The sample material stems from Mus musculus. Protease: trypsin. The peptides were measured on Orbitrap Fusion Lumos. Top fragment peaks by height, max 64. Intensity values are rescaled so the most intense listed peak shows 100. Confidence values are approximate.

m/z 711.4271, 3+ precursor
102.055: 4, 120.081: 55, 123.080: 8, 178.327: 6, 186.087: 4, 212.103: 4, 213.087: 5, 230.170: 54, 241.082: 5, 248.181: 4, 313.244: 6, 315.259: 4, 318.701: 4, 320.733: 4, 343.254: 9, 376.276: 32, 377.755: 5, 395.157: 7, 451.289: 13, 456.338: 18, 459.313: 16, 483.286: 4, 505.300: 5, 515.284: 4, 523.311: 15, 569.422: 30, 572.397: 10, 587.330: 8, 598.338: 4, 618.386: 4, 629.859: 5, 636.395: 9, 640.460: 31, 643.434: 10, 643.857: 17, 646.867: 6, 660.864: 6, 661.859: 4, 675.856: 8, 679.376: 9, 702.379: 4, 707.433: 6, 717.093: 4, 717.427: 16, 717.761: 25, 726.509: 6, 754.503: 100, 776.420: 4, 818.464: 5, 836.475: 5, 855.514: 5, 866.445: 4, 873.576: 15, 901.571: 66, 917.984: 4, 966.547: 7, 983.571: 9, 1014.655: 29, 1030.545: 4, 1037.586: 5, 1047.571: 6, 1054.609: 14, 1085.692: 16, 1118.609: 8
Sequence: [TMT6plex]-ILLANFLAQT[Dehydrated]EALM[Oxidation]K[TMT6plex]
Reliability: 0.85
Mods: a TMT 6/10/11-plex tag on the N-terminus, dehydration on T10, oxidation on M14 and a TMT 6/10/11-plex tag on K15; Chemical formula: C93[13C]8H168N20[15N]2O25S; Observed mass: 2131.259 Da; Order not shown by the fragments: Q9-T10
Fragment assignments: 754.503 is b5, 901.571 is b6, 120.081 is imm. F, 230.170 is intact tag, 376.276 is y1, 640.460 is b4, 569.422 is b3, 1014.655 is b7, 456.338 is b2, 459.313 is y2-64, 1085.692 is b8, 873.576 is a6, 523.311 is y2, 1054.609 is y8-64, 572.397 is y3-64, 643.434 is y4-64, 343.254 is b1, 636.395 is y3, 983.571 is y7-64, 1118.609 is y8, 707.433 is y4, 726.509 is a5, 1047.571 is y7, 836.475 is y5, 213.087 is T[Dehydrated]E internal, 505.300 is y2-18, 818.464 is y5-18, 855.514 is y6-64, 515.284 is y7-18(2+), 315.259 is a1, 618.386 is y3-18, 1030.545 is y7-17, 102.055 is imm. E, 212.103 is QT[Dehydrated] internal, 318.701 is y3(2+), 186.087 is AN internal